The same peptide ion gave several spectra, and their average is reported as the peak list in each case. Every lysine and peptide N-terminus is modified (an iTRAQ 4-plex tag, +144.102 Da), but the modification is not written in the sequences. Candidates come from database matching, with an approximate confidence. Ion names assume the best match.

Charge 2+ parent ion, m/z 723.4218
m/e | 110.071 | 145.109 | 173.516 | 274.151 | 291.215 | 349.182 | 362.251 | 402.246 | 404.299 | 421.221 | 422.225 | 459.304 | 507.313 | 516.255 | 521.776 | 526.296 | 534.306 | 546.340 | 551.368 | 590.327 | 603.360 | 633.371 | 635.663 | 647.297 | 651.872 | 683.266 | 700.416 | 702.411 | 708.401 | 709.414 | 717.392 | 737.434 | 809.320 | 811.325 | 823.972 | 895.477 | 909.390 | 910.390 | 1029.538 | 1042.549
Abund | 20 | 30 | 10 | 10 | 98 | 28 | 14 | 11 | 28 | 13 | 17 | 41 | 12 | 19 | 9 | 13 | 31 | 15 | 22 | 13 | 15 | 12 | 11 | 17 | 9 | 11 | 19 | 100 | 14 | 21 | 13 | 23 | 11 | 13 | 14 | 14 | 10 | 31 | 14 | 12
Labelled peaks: 291.22 is y1+ +K, 404.30 is y2+ +L, 551.37 is y3+ +F, 737.43 is y5+ +GE, 1029.54 is y7+ +YE, 709.41 is b3+ +KYE, 895.48 is b5+ +GE, 1042.55 is b6+ +F, 521.78 is b6++, 145.11 is intact tag
Call: KYEGEFLK
Confidence: 0.99
Alternative assignments: none in contention
Modified residues: only the fixed ones; Formula: C60[13C]9H108N13[15N]3O17; Monoisotopic mass: 1444.8291 Da; Bond coverage: 5 of 7

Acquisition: Organism(s): Plasmodium falciparum. Fragmentation type: HCD.